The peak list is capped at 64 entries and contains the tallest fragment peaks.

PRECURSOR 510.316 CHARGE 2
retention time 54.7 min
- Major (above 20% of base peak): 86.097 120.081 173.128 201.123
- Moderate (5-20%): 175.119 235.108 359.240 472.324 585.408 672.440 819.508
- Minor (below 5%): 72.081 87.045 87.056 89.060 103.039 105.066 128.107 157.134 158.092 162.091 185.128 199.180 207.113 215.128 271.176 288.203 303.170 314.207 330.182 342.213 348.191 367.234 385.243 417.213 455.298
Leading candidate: SIFSILALR
How sure: 99%
Mods: none | Intensity explained: 94% | Bonds covered: 7 of 8 | Observed mass: 1018.617 Da | Cleavage: one end was not made by the enzyme
Explained peaks: imm(L/I) at 86.10 | imm(F) at 120.08 | internal-LA-CO at 157.13 | y1-NH3 at 158.09 | a2 at 173.13 | y1 at 175.12 | internal-LA at 185.13 | b2 at 201.12 | internal-FS-CO at 207.11 | internal-FS at 235.11 | y2-NH3 at 271.18 | y2 at 288.20 | internal-SIL at 314.21 | b3-H2O at 330.18 | y3-NH3 at 342.21 | b3 at 348.19 | y3 at 359.24 | internal-SILA at 385.24 | b4-H2O at 417.21 | y4-NH3 at 455.30 | y4 at 472.32 | y5 at 585.41 | y6 at 672.44 | y7 at 819.51

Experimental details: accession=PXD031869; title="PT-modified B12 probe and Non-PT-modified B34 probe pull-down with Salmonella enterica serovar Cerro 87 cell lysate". organism=Salmonella enterica subsp. enterica serovar Cerro. Conditions of this sample: strain: Cerro 87; material: cell lysate pull-down; medium: LB; treatment: PT-modified DNA probe B12 pull-down. Digestion: trypsin. Instrument for these spectra: Q Exactive.